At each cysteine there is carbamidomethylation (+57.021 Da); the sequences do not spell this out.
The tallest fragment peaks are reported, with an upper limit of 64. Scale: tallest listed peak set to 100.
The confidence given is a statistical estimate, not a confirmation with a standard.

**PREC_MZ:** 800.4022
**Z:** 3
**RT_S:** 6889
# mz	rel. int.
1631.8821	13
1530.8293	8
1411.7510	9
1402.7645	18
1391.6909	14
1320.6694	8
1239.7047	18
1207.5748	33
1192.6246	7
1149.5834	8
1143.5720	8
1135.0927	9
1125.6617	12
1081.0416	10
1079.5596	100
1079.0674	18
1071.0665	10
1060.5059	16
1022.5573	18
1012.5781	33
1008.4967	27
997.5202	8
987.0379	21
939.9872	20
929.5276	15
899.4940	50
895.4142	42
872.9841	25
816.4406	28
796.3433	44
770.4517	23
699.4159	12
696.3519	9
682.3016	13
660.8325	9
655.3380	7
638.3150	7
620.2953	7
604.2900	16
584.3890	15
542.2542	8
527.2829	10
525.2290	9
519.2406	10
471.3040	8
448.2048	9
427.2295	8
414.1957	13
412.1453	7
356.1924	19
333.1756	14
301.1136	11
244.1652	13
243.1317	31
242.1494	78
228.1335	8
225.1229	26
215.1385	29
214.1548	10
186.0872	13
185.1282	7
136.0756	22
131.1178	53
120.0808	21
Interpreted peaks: 333.1756: y3 +GEK, 448.2048: y4 +D, 519.2406: y5 +A, 682.3016: y6 +Y, 796.3433: y7 +N, 895.4142: y8 +V, 1008.4967: y9 +L, 1192.6246: y11 +IA, 939.9872: y17++, 1143.5720: y20++ +EYD, 243.1317: b2 +IE, 1060.5059: b9, 1207.5748: b10 +F, 604.2900: b10++, 1320.6694: b11 +I, 660.8325: b11++, 1391.6909: b12 +A, 696.3519: b12++, 225.1229: b2-H2O, 215.1385: a2, 120.0808: immonium F, 136.0756: immonium Y
Sequence: IEYDPNRTAFIALVNYADGEK (confidence 99%)
Calculated mass: 2398.1805 Da | Precursor error: +1.8 ppm | Intensity explained: 35% | Bond coverage: 13 of 20 | Order not shown by the fragments: Y3-D4, P5-A9, G19-K21
Probably mixed in: LQNADLLTQYNLIEADLARPK/3 at m/z 800.43, with 242.1494: b2, 244.1652: y2, 356.1924: b3, 427.2295: b4, 471.3040: y4, 542.2542: b5, 584.3890: y5, 655.3380: b6, 699.4159: y6, 770.4517: y7, 899.4940: y8, 1012.5781: y9, 1125.6617: y10, 1239.7047: y11, 1402.7645: y12, 1530.8293: y13, 1631.8821: y14

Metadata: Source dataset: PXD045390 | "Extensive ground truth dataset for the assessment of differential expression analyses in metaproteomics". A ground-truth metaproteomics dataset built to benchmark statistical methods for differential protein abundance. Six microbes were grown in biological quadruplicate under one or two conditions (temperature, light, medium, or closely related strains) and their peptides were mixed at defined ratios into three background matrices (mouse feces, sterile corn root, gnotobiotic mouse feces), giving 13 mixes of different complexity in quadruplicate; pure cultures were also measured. enzyme=trypsin. Recorded with HCD fragmentation (instrument: Orbitrap Exploris 480).